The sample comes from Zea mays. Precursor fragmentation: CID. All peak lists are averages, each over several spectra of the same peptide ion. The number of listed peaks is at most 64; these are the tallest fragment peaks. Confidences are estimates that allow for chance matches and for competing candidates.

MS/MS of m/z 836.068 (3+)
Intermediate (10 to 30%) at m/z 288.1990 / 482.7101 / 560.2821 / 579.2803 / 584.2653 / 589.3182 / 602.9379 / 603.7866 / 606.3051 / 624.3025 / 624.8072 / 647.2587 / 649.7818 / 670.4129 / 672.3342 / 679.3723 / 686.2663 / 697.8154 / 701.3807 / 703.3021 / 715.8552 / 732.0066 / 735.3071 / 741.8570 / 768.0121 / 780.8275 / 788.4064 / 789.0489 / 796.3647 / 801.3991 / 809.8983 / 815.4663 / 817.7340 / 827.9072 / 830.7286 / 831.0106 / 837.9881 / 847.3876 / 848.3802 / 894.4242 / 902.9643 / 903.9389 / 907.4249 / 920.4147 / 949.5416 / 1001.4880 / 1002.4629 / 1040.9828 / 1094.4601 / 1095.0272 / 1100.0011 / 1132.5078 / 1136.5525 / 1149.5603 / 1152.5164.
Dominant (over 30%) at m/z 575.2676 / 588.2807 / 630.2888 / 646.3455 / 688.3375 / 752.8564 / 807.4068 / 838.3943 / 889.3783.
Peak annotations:
y5: 588.2807
y6 +D: 703.3021
y7 +W: 889.3783
y8 +I: 1002.4629
y10(2+) +QE: 630.2888
b7(2+): 482.7101
b10(2+) +LAV: 624.3025
b11(2+) +Q: 688.3375
b12(2+) +E: 752.8564
y6-NH3: 686.2663
b10(2+) iso1: 624.8072
Proposed peptide: YYQHFPQLAVQEIWDNNGQR (fairly high, 90%)
PTMs: none
Monoisotopic mass: 2505.1826 Da
Share of listed intensity explained: 30%